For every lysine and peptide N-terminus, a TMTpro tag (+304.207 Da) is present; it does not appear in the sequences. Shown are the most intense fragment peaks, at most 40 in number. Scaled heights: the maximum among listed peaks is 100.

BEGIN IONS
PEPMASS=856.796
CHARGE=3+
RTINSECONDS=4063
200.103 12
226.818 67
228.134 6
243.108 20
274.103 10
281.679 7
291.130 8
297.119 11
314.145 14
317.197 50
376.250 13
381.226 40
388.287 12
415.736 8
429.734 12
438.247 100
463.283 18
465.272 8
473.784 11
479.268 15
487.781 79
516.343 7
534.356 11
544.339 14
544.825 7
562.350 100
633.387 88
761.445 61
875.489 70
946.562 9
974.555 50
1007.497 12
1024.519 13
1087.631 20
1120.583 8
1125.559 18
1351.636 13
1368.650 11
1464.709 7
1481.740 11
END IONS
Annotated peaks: 291.130 y3 +TGN, 1024.519 y7, 1125.559 y8 +T, 1368.650 y10 +NE, 1481.740 y11 +L, 376.250 b1 +A, 463.283 b2 +S, 562.350 b3 +V, 633.387 b4 +A, 761.445 b5 +Q, 875.489 b6 +N, 974.555 b7 +V, 1087.631 b8 +I, 274.103 y3-NH3, 1007.497 y7-NH3, 1351.636 y10-NH3, 1464.709 y11-NH3, 544.339 b3-H2O, 534.356 a3, 946.562 a7, 200.103 int AQ, 228.134 int LN, 243.108 int QN, 314.145 int AQN
Candidate peptides:
1. ASVAQNVILNETKDDATGN (confidence 0.99)
Modified residues: only the fixed ones
Bonds covered: 12 of 18
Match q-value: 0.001
Protein match: Major outer membrane protein (Bd0427, Q6MQN4)
Protein positions: 286-304
Taxon: Bdellovibrio bacteriovorus
Observed mass: 2567.366 Da

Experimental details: For digestion, trypsin was used. The instrument was Orbitrap Fusion Lumos.